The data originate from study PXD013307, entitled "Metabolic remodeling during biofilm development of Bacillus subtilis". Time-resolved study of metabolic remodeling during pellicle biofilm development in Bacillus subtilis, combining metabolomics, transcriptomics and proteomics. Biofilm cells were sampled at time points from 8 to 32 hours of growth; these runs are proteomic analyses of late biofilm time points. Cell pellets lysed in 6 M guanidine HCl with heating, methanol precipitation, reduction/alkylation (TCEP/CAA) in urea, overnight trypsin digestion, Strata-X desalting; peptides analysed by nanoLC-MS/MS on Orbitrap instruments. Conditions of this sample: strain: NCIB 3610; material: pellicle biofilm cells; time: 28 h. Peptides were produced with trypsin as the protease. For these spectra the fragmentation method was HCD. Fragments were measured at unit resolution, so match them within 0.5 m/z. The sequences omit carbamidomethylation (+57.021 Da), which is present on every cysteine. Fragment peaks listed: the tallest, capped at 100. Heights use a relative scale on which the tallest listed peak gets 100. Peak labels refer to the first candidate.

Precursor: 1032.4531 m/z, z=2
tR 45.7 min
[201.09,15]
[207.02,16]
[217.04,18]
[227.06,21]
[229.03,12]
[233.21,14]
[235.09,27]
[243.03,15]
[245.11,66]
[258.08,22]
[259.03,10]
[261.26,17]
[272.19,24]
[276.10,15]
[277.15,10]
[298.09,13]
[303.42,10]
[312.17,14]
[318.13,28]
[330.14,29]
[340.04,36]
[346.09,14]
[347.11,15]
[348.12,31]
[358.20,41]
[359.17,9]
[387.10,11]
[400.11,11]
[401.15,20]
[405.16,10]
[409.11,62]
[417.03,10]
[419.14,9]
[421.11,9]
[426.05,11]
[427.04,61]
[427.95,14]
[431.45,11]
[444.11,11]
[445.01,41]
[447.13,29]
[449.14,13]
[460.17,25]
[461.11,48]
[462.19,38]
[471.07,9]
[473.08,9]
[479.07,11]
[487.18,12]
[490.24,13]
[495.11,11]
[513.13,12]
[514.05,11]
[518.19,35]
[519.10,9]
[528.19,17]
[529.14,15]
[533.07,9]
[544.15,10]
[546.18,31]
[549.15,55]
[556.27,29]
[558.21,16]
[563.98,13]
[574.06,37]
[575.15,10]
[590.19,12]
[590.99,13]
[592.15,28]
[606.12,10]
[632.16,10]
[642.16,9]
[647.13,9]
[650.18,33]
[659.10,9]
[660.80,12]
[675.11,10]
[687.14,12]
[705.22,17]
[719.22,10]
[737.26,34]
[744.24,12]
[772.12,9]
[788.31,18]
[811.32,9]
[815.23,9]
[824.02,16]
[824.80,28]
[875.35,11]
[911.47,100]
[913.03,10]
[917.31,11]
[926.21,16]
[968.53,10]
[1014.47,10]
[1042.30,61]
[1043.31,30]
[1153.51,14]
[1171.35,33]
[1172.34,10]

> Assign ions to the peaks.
{"y2+": 276.10, "y3+": 405.16, "y5+": 549.15, "y6+": 650.18, "y7+": 737.26, "y9+": 911.47, "y10+": 1042.30, "y11+": 1171.35, "b2+": 245.11, "b3+": 358.20, "b4+": 445.01, "b5+": 592.15, "b6+": 705.22, "b10+": 1153.51, "y2-H2O+": 258.08, "b2-H2O+": 227.06, "b3-H2O+": 340.04, "b4-H2O+": 427.04, "b5-H2O+": 574.06, "b6-H2O+": 687.14, "b7-H2O+": 788.31, "b8-H2O+": 875.35, "a2+": 217.04, "a3+": 330.14, "a4+": 417.03, "b3+ iso1": 359.17, "b4-H2O+ iso1": 427.95, "b5-H2O+ iso1": 575.15, "y10+ iso1": 1043.31, "y11+ iso1": 1172.34}

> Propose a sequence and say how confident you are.
  EDLSFLTSEMSSSTSGEEK - firm

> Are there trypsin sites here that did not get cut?
Missed cleavages: none.

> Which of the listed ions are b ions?
b2, b3, b4, b5, b6 and b10.

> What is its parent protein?
Chromosome partition protein Smc (smc, P51834), residues 852 to 870.